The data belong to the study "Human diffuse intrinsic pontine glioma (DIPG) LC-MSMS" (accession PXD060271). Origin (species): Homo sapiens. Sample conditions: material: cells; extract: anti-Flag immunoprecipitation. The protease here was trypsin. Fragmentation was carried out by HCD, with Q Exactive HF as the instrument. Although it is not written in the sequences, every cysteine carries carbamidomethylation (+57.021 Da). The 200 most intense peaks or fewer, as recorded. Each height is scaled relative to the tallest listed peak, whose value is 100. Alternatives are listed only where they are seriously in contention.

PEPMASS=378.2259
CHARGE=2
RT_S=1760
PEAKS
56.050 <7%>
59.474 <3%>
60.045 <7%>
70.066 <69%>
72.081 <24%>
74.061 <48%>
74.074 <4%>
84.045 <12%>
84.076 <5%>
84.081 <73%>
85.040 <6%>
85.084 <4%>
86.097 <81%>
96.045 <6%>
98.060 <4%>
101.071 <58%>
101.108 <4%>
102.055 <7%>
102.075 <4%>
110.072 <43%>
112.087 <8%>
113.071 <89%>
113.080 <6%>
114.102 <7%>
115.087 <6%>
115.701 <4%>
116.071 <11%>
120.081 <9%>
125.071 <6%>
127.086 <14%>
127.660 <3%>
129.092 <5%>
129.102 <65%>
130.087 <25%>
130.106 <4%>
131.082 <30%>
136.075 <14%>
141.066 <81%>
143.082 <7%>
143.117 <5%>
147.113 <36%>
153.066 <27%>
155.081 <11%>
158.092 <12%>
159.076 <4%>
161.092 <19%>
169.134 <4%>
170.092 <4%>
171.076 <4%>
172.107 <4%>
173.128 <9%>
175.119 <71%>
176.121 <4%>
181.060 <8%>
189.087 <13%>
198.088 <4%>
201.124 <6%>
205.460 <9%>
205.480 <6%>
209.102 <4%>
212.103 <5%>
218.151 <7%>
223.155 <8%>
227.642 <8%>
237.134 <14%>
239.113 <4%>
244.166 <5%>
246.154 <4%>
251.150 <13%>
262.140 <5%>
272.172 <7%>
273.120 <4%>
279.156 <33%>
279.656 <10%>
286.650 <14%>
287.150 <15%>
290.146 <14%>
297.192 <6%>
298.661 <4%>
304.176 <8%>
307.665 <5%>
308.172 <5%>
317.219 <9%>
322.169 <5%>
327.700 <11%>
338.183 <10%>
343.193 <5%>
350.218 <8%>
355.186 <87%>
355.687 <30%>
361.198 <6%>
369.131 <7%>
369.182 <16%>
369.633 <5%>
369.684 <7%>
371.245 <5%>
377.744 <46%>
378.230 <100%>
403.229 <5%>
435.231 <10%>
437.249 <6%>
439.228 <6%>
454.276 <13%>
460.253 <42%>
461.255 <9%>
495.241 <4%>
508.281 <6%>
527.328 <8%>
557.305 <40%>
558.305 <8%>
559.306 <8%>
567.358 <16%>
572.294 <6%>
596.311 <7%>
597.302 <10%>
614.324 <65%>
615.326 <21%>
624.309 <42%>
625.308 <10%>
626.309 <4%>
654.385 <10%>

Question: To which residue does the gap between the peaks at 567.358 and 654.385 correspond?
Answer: The interval measures 87.027 and matches serine (S), residue mass 87.032.

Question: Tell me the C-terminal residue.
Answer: The residue is lysine (K).

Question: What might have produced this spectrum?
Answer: {"TSLHVAK": 0.99}

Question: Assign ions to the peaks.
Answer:
- 86.097: imm. L/I
- 84.081: imm. K-NH3
- 129.102: y1-H2O
- 74.061: a1
- 110.072: imm. H
- 147.113: y1
- 130.087: y1-NH3
- 72.081: imm. V
- 161.092: a2
- 567.358: y5
- 454.276: y4
- 189.087: b2
- 327.700: y6^2
- 338.183: int(SLH)
- 654.385: y6
- 317.219: y3
- 350.218: int(LHV)
- 227.642: y4^2
- 60.045: imm. S
- 218.151: y2
- 439.228: b4
- 201.124: y2-NH3
- 437.249: y4-NH3
- 308.172: int(HVA)
- 101.108: imm. K
- 85.084: imm. K-NH3 13C
- 130.106: y1-H2O 13C
- 171.076: b2-H2O

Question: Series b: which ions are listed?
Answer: b2 and b4.

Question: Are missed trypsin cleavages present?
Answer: There are none.

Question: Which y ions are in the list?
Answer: y1, y2, y3, y4, y5 and y6.

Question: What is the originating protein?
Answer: A-kinase anchor protein 8 (AKAP8, O43823), residues 518 to 524.